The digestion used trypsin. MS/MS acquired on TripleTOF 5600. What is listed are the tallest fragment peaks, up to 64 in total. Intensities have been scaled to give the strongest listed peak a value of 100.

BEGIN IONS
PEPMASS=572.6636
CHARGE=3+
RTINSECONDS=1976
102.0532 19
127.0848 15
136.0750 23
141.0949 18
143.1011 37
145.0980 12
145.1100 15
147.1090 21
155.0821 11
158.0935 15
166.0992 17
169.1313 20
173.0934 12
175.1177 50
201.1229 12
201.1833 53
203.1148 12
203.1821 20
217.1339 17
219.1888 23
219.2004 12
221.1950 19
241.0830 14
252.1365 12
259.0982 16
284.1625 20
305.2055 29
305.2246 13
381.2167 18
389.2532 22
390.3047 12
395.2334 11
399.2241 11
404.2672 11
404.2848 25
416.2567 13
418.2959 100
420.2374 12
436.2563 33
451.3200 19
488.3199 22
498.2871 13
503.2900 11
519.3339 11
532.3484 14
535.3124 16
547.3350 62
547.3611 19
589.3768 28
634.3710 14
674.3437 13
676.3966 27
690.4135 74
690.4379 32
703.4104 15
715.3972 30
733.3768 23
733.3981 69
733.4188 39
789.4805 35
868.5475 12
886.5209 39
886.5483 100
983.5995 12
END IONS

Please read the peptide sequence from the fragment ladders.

Converting the precursor at m/z 572.6636 (3+) to neutral mass gives 1714.969 Da.

Here is the y series, read from the C-terminus and starting from water plus a proton (19.018):
y1 175.1177: +156.0999 = R
y3 389.2532: +214.1355 = maybe L/I + T; order not shown
y4 488.3199: +99.0667 = V
y5 589.3768: +101.0569 = T
y6 690.4135: +101.0367 = T
y7 789.4805: +99.0670 = V
y8 886.5483: +97.0678 = P
y9 983.5995: +97.0512 = P
The gap from the last y ion to the whole peptide (MH+) is 732.38, which corresponds to residues not identified by this step

The b series goes from the N-terminus, and its starting value is a proton (1.007):
b1 418.2959: +417.2886 = L/I with the terminal +304.21
b2 547.3350: +129.0391 = E
b? 733.3981: +186.0631 = maybe W, or A + D, or E + G; order not shown

Partial sequence: [iTRAQ8plex]-LE[186.0631]PPVTTV[214.1355]R. L stands for leucine or isoleucine, which have the same mass.

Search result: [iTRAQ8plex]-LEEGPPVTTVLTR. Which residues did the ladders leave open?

EG weighs 186.064, for the gap of 186.0631.
LT weighs 214.132, for the gap of 214.1355.
Peptide mass: 1714.977 Da (calculated).

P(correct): 99%
Peaks accounted for: 175.1177 y1 +R | 389.2532 y3 +LT | 488.3199 y4 +V | 589.3768 y5 +T | 690.4135 y6 +T | 789.4805 y7 +V | 886.5483 y8 +P | 983.5995 y9 +P | 418.2959 b1 +[iTRAQ8plex]-L | 547.3350 b2 +E | 733.3981 b4 +EG | 158.0935 y1-NH3 | 715.3972 b4-H2O | 390.3047 a1 | 127.0848 GP-CO internal | 155.0821 GP internal | 201.1229 VT internal | 399.2241 PVTT internal